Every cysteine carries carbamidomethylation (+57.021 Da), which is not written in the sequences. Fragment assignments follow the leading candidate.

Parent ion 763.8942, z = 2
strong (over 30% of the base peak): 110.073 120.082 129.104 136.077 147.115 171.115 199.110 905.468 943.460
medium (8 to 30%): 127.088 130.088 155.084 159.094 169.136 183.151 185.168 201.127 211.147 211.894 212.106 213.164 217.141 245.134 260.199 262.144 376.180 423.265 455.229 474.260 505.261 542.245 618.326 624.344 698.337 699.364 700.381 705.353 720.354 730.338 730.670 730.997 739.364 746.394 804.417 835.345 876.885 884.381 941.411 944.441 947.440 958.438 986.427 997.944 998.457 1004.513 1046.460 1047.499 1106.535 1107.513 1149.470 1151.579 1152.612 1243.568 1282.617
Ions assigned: 120.082 is imm. F | 129.104 is y1-H2O+ | 130.088 is y1-NH3+ | 147.115 is y1+ | 217.141 is a2+ | 245.134 is b2+ | 376.180 is b3+ | 474.260 is y4+ | 618.326 is y6+ | 698.337 is y13-H2O++ | 705.353 is y7+ | 804.417 is y8+ | 905.468 is y9+ | 1004.513 is y10+ | 1151.579 is y11+ | 1282.617 is y12+
Possible peptides:
* LMMFVTVSGSPTEK (confidence 99%)
Calculated mass: 1525.7520 Da | Error: +14.3 ppm | Matched intensity: 29% | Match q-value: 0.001 | Protein: LRP chaperone MESD (MESD, Q14696) | Species: Homo sapiens | Precursor neutral mass: 1525.774 Da

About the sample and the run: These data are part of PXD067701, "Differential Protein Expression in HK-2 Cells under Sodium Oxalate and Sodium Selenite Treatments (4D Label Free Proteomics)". The sample derives from Homo sapiens. Enzyme used for proteolysis: trypsin. Instrument and fragmentation method: Q Exactive, HCD.